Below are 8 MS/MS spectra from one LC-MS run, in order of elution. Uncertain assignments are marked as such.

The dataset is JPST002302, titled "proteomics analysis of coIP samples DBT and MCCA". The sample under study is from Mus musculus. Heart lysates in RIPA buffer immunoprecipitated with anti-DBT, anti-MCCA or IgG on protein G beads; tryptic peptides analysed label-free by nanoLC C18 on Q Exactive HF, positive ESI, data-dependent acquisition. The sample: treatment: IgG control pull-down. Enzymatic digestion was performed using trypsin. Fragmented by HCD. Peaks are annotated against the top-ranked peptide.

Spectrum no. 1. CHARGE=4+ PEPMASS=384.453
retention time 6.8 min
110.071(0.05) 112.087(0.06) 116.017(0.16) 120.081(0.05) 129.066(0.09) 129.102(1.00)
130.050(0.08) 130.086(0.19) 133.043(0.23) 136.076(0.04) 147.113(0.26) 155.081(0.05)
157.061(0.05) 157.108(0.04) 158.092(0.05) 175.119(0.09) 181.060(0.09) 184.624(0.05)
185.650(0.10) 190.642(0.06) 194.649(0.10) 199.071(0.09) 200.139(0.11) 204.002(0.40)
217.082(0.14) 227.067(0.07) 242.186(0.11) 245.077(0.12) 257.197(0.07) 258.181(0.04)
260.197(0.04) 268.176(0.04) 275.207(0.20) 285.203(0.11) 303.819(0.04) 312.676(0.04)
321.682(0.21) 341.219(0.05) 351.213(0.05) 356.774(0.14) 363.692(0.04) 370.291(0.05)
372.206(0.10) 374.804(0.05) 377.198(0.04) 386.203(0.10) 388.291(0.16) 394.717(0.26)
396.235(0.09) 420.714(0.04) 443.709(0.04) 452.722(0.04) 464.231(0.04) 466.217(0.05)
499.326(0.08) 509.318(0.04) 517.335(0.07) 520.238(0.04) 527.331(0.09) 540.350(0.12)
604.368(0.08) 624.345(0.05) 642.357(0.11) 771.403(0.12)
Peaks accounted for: y1 147.113, y2 275.207, y3 388.291, y3++ 194.649, y4 517.335, y5 604.368, b2 285.203, b4 527.331, b5 642.357, b5++ 321.682, b6 771.403, b6++ 386.203, b7++ 466.217, y1-H2O 129.102, y1-NH3 130.086, y2-H2O 257.197, y2-NH3 258.181, y4-H2O 499.326, b2-NH3 268.176, b3-H2O++ 190.642, b4-H2O 509.318, b5-H2O 624.345, b5-H2O++ 312.676, b6-H2O++ 377.198, a3 370.291, immonium R-NH3 112.087, immonium C(cam) 133.043
Putative peptide: RKLEDEC[Carbamidomethyl]SELKK (confident, 99%)
Backbone bonds with an ion: 9 of 11
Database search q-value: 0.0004

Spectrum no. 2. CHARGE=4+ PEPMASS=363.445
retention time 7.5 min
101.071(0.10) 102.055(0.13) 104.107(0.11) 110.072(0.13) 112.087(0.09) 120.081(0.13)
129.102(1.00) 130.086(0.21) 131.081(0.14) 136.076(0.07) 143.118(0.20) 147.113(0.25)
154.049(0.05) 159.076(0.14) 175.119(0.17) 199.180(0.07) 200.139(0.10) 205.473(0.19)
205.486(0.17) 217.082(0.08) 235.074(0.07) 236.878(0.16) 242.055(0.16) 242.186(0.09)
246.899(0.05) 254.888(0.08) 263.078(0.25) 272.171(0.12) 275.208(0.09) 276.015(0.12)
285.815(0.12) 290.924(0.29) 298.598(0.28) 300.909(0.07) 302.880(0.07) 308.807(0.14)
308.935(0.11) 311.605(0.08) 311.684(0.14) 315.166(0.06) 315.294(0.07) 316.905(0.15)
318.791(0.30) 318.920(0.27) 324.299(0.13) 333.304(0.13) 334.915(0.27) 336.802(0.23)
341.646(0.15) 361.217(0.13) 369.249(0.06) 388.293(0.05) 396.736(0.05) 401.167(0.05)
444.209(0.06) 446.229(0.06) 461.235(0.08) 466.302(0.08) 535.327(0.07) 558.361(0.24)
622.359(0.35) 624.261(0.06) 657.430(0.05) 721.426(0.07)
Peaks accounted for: y1 147.113, y2 275.208, y3 388.293, y4 535.327, y5 622.359, y5++ 311.684, y6 721.426, y6++ 361.217, y7++ 396.736, b2 200.139, b3 315.166, b4 444.209, y1-H2O 129.102, y1-NH3 130.086, y5-CH4SO 558.361, y6-CH4SO 657.430, immonium Q 101.071, immonium E 102.055
Putative peptide: AKDEQSAVSM[Oxidation]LKK (confident, 99%)
Backbone bonds with an ion: 10 of 12
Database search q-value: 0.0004
From protein: Spectrin beta chain, non-erythrocytic 1 (Sptbn1, Q62261)
Location: 1621-1633

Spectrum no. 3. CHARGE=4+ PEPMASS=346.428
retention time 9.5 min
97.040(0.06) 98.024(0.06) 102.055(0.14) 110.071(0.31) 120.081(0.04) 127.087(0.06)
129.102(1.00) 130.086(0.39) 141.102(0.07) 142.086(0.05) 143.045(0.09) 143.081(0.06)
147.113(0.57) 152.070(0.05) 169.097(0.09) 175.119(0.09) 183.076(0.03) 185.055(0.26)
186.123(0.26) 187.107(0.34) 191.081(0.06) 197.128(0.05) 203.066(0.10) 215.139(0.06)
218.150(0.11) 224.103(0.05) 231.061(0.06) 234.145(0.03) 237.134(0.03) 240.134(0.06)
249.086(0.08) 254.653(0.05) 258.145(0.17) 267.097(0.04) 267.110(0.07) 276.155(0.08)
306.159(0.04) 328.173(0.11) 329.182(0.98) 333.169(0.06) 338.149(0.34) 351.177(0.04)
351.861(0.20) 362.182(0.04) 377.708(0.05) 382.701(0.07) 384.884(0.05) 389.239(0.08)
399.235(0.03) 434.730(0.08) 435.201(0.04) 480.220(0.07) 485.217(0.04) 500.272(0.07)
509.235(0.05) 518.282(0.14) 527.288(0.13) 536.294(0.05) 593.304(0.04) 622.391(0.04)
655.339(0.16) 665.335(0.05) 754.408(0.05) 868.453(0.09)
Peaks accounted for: y1 147.113, y2 276.155, y3 389.239, y4 518.282, y5 655.339, y5++ 328.173, y6 754.408, y6++ 377.708, y7 868.453, y7++ 434.730, y9++ 527.288, y9+++ 351.861, y10+++ 384.884, b2 231.061, y1-H2O 129.102, y1-NH3 130.086, y2-H2O 258.145, y4-H2O 500.272, a2 203.066, internal NVH 351.177, internal VGKN 399.235, internal NVHE 480.220, internal HELE 509.235, immonium E 102.055, immonium H 110.071
Putative peptide: DDVGKNVHELEK (confident, 99%)
Backbone bonds with an ion: 9 of 11
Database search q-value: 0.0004

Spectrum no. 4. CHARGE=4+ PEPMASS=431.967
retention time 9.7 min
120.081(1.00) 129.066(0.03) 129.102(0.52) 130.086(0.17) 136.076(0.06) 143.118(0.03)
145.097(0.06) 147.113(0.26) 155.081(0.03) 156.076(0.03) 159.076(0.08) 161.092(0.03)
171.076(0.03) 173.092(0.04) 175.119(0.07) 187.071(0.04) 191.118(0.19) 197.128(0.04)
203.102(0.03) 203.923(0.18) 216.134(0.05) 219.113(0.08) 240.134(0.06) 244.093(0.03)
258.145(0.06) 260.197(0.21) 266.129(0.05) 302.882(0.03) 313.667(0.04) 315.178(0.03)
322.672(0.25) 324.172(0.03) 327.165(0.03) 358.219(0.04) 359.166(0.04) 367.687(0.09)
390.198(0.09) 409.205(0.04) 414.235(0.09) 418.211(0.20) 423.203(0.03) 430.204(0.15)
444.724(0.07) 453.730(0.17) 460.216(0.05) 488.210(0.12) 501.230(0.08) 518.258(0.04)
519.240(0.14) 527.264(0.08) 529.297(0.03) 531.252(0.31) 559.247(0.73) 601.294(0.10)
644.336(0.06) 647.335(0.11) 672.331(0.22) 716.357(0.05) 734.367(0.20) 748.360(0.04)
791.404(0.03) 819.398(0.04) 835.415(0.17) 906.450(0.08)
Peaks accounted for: y1 147.113, y3 390.198, y4 519.240, y5 647.335, y5++ 324.172, y6 734.367, y6++ 367.687, y7 835.415, y7++ 418.211, y8 906.450, y8++ 453.730, y9++ 527.264, b2 159.076, b3 315.178, b4 430.204, b5 559.247, b6 672.331, b7 819.398, y1-H2O 129.102, y1-NH3 130.086, y2-H2O 258.145, y4-H2O 501.230, y6-H2O 716.357, y7-H2O++ 409.205, y8-H2O++ 444.724, y9-H2O++ 518.258, b10-NH3++ 531.252, a6 644.336, a7 791.404, internal AT-CO 145.097, internal AT-H2O 155.081, internal AT 173.092, internal FA-CO 191.118, internal SK 216.134, internal FA 219.113, internal EN 244.093, internal SRD 359.166, internal SRDE 488.210, immonium F 120.081
Putative peptide: ASRDEIFATSKENEK (confident, 99%)
Backbone bonds with an ion: 12 of 14
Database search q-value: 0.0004
From protein: Myosin-11 (Myh11, O08638)
Location: 1666-1680

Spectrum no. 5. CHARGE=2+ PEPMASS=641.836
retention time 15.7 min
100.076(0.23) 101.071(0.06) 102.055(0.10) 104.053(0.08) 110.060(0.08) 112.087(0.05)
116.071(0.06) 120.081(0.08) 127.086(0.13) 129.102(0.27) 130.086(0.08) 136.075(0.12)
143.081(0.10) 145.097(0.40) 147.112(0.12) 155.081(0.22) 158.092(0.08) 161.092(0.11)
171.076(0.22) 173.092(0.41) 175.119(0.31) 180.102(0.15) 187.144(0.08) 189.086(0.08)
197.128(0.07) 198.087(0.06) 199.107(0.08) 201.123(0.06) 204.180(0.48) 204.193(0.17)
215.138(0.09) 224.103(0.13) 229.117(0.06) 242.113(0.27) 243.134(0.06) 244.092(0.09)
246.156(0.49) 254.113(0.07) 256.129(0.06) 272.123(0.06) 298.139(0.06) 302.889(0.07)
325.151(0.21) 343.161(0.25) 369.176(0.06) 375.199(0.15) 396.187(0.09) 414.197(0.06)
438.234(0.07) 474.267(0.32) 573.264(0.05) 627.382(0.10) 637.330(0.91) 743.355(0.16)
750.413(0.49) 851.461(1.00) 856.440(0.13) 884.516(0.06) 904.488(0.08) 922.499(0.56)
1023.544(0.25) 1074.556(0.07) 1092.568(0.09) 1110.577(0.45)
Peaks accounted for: y1 175.119, y2 246.156, y3 375.199, y4 474.267, y5 637.330, y6 750.413, y7 851.461, y8 922.499, y9 1023.544, y10 1110.577, b2 173.092, y1-NH3 158.092, y8-H2O 904.488, y10-H2O 1092.568, b2-H2O 155.081, b3-H2O 242.113, b4-H2O 343.161, b5-H2O 414.197, a2 145.097, internal TS-CO 161.092, internal TS-H2O 171.076, internal TL-CO 187.144, internal TS 189.086, internal TL-H2O 197.128, internal VE-CO 201.123, internal TL 215.138, internal VE 229.117, immonium E 102.055, immonium R-NH3 112.087, immonium Y 136.075
Putative peptide: ATSTATLYVEAR (confident, 99%)
Backbone bonds with an ion: 10 of 11
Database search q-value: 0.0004
From protein: Titin (Ttn, A2ASS6)
Location: 3051-3062

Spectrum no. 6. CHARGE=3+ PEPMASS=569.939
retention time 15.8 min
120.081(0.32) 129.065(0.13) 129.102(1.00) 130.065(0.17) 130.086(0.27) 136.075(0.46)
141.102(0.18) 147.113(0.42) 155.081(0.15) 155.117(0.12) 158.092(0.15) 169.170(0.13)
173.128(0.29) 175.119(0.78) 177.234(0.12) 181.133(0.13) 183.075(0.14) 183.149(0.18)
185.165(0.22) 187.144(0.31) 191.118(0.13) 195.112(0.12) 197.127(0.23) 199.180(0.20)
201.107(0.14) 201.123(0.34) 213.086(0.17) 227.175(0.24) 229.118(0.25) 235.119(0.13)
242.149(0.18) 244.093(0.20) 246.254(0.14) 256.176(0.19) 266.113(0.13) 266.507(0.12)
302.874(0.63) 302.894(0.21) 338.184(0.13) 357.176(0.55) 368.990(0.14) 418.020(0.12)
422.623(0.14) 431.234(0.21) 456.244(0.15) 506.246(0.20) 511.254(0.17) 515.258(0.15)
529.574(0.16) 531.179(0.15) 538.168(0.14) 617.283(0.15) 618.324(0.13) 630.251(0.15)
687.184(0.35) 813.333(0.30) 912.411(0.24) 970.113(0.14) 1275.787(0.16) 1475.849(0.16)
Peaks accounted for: no ion series assigned
Putative peptide: no peptide assigned

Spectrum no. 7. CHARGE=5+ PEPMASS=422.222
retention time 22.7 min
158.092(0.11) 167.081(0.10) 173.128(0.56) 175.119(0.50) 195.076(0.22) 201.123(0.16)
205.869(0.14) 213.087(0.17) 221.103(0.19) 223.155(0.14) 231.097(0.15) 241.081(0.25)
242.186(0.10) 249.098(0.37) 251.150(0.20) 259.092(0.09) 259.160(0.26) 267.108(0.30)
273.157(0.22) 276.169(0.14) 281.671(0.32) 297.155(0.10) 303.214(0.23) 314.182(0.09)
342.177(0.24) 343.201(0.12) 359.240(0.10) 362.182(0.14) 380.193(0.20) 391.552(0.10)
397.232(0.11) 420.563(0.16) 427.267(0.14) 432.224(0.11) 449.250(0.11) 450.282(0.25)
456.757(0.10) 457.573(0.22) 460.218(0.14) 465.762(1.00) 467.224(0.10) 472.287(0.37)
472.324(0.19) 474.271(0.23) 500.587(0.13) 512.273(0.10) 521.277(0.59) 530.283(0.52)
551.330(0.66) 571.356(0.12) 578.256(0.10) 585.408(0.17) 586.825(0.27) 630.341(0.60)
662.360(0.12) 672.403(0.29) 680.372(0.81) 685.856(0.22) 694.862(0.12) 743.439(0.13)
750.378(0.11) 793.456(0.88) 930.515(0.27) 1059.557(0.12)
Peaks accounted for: y1 175.119, y2 303.214, y3 450.282, y4 551.330, y4++ 276.169, y5 680.372, y6 793.456, y6++ 397.232, y7 930.515, y7++ 465.762, y8 1059.557, y8++ 530.283, y9++ 586.825, y9+++ 391.552, y10++ 630.341, y10+++ 420.563, y11++ 694.862, b2 242.186, b4 427.267, y1-NH3 158.092, y5-H2O 662.360, y7-H2O++ 456.757, y8-H2O++ 521.277, y11-H2O++ 685.856, y12-H2O++ 750.378, internal SL-CO 173.128, internal SL 201.123, internal ET-H2O 213.087, internal HL-CO 223.155, internal ET 231.097, internal EE-H2O 241.081, internal EH-H2O 249.098, internal HL 251.150, internal EE 259.092, internal EH 267.108, internal KNA 314.182, internal LEH-H2O 362.182, internal LEH 380.193, internal SLEH 467.224
Putative peptide: LKNAYEESLEHLETFKR (confident, 99%)
Backbone bonds with an ion: 13 of 16
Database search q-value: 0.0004

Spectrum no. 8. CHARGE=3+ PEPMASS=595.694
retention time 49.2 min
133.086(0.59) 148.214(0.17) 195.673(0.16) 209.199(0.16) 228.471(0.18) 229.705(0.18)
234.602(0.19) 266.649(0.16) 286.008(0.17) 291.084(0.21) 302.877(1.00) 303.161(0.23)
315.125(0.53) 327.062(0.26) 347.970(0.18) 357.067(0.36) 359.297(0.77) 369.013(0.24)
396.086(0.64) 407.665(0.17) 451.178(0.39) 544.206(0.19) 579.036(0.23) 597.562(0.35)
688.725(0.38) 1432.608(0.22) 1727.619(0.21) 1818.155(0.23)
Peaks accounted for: no ion series assigned
Putative peptide: unassigned